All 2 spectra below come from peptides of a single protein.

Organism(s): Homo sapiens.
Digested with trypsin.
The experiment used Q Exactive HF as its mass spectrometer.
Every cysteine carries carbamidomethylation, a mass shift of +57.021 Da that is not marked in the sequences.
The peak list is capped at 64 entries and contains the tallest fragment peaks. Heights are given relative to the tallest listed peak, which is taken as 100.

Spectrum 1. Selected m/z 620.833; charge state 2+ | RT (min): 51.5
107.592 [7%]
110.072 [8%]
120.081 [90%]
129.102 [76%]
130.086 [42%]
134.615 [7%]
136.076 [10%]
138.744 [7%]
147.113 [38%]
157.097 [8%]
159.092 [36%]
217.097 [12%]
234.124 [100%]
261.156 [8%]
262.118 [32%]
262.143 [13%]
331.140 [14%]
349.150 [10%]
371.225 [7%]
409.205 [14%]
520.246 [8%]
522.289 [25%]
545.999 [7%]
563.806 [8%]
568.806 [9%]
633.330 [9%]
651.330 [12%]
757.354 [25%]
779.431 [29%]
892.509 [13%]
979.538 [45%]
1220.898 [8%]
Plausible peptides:
1. NFSIKEIFDK: 0.99
Ion assignments: 120.08 is Imm-F, 129.10 is y1-H2O, 130.09 is y1-NH3, 147.11 is y1, 234.12 is a2, 262.12 is b2, 262.14 is y2, 331.14 is b3-H2O, 349.15 is b3, 371.23 is internal IKE, 409.21 is y3, 522.29 is y4, 563.81 is y9²⁺, 633.33 is y5-H2O, 651.33 is y5, 779.43 is y6, 892.51 is y7, 979.54 is b8

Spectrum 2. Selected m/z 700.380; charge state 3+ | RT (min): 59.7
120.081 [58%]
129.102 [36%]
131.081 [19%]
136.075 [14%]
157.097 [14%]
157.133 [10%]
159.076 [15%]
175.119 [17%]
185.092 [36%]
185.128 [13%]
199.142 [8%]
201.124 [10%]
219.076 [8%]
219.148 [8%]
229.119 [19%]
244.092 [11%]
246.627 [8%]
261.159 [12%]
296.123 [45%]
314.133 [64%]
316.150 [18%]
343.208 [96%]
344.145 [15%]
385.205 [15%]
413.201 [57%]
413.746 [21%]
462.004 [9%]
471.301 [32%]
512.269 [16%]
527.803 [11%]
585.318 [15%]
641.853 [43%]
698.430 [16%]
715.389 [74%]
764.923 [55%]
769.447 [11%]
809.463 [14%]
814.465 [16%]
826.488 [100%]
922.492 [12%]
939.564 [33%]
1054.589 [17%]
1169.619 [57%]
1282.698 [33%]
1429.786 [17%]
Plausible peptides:
1. ASPSEVVFLDDIGANLKPAR: 0.90
Ion assignments: 120.08 is Imm-F, 131.08 is a2, 157.10 is internal SP-CO, 159.08 is b2, 175.12 is y1, 185.09 is internal SP, 199.14 is internal VV, 201.12 is internal EV-CO, 229.12 is internal EV, 261.16 is internal FL, 296.12 is internal PSE-H2O, 314.13 is internal PSE, 316.15 is internal SEV, 343.21 is y3, 344.15 is internal LDD, 413.20 is internal PSEV, 413.75 is y8²⁺, 471.30 is y4, 512.27 is internal PSEVV, 527.80 is y10²⁺, 585.32 is y11²⁺, 641.85 is y12²⁺, 698.43 is y6, 715.39 is y13²⁺, 764.92 is y14²⁺, 809.46 is y8-NH3, 814.47 is y15²⁺, 826.49 is y8, 922.49 is y17²⁺, 939.56 is y9, 1054.59 is y10, 1169.62 is y11, 1282.70 is y12, 1429.79 is y13

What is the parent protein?
Bifunctional epoxide hydrolase 2 (EPHX2, P34913).

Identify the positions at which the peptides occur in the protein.
NFSIKEIFDK (85-94), ASPSEVVFLDDIGANLKPAR (175-194).

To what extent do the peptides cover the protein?
30 out of 555 residues (5%).